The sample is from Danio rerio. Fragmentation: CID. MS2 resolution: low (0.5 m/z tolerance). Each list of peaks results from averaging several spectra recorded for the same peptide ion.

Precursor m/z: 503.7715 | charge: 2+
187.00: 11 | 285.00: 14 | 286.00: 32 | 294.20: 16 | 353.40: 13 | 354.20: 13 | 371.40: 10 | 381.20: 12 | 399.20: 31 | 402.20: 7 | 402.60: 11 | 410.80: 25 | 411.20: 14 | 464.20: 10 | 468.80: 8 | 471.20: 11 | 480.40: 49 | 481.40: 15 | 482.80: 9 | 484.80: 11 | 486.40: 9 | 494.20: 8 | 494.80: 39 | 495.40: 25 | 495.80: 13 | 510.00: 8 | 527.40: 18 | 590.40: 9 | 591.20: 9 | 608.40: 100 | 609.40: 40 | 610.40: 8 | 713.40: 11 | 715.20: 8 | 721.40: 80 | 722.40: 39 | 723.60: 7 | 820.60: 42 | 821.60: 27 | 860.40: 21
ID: ADVLQWFK
Confidence in the match: very strong
Modifications: none
Monoisotopic mass: 1005.5284 Da
Share of listed intensity explained: 72%
Bond coverage: 6 of 7
Order taken from the database: A1-D2
Assigned peaks:
187.00: 11 "b2" | 285.00: 14 "n/a" | 286.00: 32 "b3" | 294.20: 16 "y2" | 353.40: 13 "n/a" | 354.20: 13 "n/a" | 371.40: 10 "n/a" | 381.20: 12 "b4-H2O" | 399.20: 31 "b4" | 402.20: 7 "n/a" | 402.60: 11 "n/a" | 410.80: 25 "y6²⁺" | 411.20: 14 "n/a" | 464.20: 10 "n/a" | 468.80: 8 "n/a" | 471.20: 11 "n/a" | 480.40: 49 "y3" | 481.40: 15 "y3 13C" | 482.80: 9 "n/a" | 484.80: 11 "n/a" | 486.40: 9 "n/a" | 494.20: 8 "n/a" | 494.80: 39 "prec-H2O²⁺" | 495.40: 25 "n/a" | 495.80: 13 "n/a" | 510.00: 8 "n/a" | 527.40: 18 "b5" | 590.40: 9 "n/a" | 591.20: 9 "n/a" | 608.40: 100 "y4" | 609.40: 40 "y4 13C" | 610.40: 8 "n/a" | 713.40: 11 "b6" | 715.20: 8 "n/a" | 721.40: 80 "y5" | 722.40: 39 "y5 13C" | 723.60: 7 "n/a" | 820.60: 42 "y6" | 821.60: 27 "y6 13C" | 860.40: 21 "b7"